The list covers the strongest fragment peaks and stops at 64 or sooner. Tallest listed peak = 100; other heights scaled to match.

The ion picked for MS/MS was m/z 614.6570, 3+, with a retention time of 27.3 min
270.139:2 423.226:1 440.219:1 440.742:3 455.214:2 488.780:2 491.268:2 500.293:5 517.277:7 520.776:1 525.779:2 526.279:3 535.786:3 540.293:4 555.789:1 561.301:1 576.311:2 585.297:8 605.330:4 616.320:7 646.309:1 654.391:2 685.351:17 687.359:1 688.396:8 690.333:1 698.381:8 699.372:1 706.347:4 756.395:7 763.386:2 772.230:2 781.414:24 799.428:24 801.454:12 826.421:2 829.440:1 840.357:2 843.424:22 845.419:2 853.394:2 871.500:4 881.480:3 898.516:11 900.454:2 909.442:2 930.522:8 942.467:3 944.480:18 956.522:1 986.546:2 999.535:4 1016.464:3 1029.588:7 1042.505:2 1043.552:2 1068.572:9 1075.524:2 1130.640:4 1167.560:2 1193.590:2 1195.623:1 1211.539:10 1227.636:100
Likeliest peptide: RGEIELTVTSAAPLDNR
Probability: 0.99
Alternative assignments: none
PTMs: none | Molecular formula: C77H132N24O28 | Calculated mass: 1840.9643 Da | Error: -8.2 ppm | Bonds covered: 8 of 16 | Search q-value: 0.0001 | Species: Periconia digitata
Assignments: {"b8-H2O^2": 440.742, "b9-H2O^2": 491.268, "y4": 517.277, "b5": 585.297, "y6": 685.351, "b6": 698.381, "y7": 756.395, "b7-H2O": 781.414, "b7": 799.428, "y8-NH3": 826.421, "y8": 843.424, "b8-NH3": 881.480, "b8": 898.516, "y9": 944.480, "b9": 999.535, "y10": 1043.552, "b10-H2O": 1068.572}

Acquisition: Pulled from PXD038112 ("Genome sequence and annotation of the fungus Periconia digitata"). The sample was prepared from Periconia digitata. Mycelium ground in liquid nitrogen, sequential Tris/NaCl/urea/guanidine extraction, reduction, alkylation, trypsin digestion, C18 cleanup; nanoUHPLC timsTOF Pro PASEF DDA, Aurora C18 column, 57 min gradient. Experimental condition: strain: Y3 (CNCM I-4278); material: mycelium. Digestion: trypsin. Spectra from timsTOF Pro.